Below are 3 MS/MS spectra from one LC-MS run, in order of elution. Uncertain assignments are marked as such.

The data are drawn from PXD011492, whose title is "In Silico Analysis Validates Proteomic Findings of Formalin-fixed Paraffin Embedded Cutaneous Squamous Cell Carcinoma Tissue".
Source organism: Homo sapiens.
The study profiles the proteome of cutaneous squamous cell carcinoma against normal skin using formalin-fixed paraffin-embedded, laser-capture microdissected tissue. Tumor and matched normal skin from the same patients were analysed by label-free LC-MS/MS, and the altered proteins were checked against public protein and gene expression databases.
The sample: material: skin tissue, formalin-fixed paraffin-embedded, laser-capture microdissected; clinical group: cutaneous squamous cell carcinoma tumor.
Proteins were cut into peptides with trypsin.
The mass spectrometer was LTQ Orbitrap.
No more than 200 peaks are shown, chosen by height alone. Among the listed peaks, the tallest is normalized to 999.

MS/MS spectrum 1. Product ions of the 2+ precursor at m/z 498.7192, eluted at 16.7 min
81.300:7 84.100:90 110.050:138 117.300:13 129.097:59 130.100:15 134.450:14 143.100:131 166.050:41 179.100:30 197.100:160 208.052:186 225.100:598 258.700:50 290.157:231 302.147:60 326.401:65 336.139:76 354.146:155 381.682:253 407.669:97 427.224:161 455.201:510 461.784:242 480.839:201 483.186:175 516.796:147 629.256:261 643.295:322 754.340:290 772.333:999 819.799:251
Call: SHEESHK[Methyl]E [75%]; SHEESHKE[Methyl] [10%]; something else [15%]
The fragments leave the site open.
Explained peaks under the best match: 427.224 [y3], 643.295 [y5], 772.333 [y6], 455.201 [y7(2+)], 225.100 [b2], 354.146 [b3], 483.186 [b4], 754.340 [y6-H2O], 197.100 [a2]

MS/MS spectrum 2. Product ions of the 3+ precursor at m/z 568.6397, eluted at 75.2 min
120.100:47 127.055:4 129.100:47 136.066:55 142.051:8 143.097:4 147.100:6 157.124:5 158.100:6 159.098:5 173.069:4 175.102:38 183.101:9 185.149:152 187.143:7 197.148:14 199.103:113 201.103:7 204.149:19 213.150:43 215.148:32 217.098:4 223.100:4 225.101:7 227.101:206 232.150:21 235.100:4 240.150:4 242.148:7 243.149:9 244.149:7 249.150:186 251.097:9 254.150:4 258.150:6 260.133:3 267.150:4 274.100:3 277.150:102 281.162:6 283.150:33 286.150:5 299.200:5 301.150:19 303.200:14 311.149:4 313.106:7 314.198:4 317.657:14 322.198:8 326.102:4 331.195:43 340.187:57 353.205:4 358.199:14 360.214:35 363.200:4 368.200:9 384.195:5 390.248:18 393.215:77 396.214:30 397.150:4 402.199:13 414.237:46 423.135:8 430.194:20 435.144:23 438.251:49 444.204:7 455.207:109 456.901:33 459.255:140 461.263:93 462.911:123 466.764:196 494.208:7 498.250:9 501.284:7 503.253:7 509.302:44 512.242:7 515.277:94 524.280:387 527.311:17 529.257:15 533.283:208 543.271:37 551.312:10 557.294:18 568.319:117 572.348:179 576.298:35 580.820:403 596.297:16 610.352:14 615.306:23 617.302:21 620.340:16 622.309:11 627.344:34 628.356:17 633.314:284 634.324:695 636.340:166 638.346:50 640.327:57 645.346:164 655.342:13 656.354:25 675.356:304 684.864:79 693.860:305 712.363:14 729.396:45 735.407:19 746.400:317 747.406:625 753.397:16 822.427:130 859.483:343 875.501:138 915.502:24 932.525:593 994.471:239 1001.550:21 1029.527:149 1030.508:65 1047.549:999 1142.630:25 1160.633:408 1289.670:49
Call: no peptide assigned

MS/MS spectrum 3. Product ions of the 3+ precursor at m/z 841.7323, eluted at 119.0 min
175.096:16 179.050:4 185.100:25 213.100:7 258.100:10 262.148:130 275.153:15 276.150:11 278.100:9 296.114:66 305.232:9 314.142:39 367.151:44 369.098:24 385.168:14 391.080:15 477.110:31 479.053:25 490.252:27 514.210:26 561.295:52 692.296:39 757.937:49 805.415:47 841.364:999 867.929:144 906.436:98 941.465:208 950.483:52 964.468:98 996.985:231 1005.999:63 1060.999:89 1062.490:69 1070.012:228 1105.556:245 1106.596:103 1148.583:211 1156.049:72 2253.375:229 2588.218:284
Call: DPTAEQFQEELEK[Methyl]FQQAIDSR [85%]; something else [15%]
Residues the ladder does not order: D1-P2, T3-A4, Q8-E12, F14-Q16, I18-D19, S20-R21
Explained peaks: 262.148 [y2], 490.252 [y4], 561.295 [y5], 964.468 [y8], 1106.596 [y9], 867.929 [y14(2+)], 941.465 [y15(2+)], 1070.012 [y17(2+)], 1156.049 [y19(2+)], 385.168 [b4], 514.210 [b5], 996.985 [y16-NH3(2+)], 1060.999 [y17-H2O(2+)]